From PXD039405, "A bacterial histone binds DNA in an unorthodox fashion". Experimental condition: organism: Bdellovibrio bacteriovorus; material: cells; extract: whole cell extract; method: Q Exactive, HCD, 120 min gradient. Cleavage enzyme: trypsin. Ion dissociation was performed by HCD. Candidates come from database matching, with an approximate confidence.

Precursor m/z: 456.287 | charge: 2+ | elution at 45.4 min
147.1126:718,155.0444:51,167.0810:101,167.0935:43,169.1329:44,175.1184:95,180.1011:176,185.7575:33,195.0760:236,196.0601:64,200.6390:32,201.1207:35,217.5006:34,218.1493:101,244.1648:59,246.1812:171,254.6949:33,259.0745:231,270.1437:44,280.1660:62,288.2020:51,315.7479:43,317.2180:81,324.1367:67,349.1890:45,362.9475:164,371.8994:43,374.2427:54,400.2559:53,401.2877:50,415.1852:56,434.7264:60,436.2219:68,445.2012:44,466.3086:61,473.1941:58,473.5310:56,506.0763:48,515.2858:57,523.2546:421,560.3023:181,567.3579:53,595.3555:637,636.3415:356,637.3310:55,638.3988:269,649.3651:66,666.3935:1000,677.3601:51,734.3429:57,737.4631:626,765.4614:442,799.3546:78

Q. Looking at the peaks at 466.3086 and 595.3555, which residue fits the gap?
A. Between the peaks lies a gap of 129.0469, matching glutamate (E), for which the residue mass is 129.0426.

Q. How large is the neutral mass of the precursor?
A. With 1.00728 as the proton mass, (m/z − 1.00728) × 2 = 910.559 Da.

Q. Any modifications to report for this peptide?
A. No modification to report.

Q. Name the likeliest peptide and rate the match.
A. RPVLEAVK
Probability: 95%

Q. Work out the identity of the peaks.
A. y1 +K 147.1126, y2 +V 246.1812, y3 +A 317.2180, b4 466.3086, b5 +E 595.3555, b6 +A 666.3935, b7 +V 765.4614, b6-NH3 649.3651, a5 567.3579, a6 638.3988, a7 737.4631

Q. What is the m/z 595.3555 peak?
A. Ion: b5. m/z: 595.3555. Corresponds to the first 5 residues (RPVLE), charge 1+.

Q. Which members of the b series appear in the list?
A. b4, b5, b6 and b7.

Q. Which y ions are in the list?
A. y1, y2 and y3.

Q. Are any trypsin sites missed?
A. None present.